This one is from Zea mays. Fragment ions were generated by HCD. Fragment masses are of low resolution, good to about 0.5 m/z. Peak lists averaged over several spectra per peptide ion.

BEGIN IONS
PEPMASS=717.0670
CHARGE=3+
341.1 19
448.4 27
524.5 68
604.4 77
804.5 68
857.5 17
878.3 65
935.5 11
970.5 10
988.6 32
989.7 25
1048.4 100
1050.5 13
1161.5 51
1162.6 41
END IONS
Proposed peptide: SGEHIGPAEIGLLATVGVTTVK [90%]
PTMs: none
Chemical formula: C95H161N25O31
Calculated mass: 2148.1790 Da
Share of listed intensity explained: 93%
Bonds covered: 6 of 21
Order not fixed by the main ion series: S1-E9, I10-G11, L13-A14, T15-V16, G17-V18, T19-K22
Fragment ions:
y4: 448.4
b11 2+: 524.5
y6: 604.4
y8: 804.5
y9-H2O: 857.5
b9: 878.3
y10-H2O: 970.5
y10: 988.6
y10 isotope: 989.7
b11: 1048.4
b12: 1161.5
b12 isotope: 1162.6